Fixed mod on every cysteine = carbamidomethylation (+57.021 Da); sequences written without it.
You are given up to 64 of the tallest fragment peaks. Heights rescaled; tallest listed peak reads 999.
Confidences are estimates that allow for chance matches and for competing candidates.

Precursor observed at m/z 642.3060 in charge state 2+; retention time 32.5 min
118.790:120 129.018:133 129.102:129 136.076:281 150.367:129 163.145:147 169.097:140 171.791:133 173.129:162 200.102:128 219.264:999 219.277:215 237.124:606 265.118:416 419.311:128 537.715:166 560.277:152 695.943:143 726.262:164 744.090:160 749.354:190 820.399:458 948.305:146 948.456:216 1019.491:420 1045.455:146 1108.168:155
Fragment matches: 237.124: a2, 820.399: y7, 1019.491: y9, 265.118: b2, 136.076: Imm-Y, 948.456: y8, 749.354: y6, 200.102: internal-AQ
Best hit: TYAQACSDVLR, strong
Modified residues: only the fixed ones
Theoretical neutral mass: 1282.5976 Da
Bond coverage: 4 of 10
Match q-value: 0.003
Neutral mass: 1282.597 Da
Order not shown by the fragments: T1-Y2, C6-R11

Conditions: Proteins were subjected to digestion with trypsin. Acquired on Q Exactive with HCD.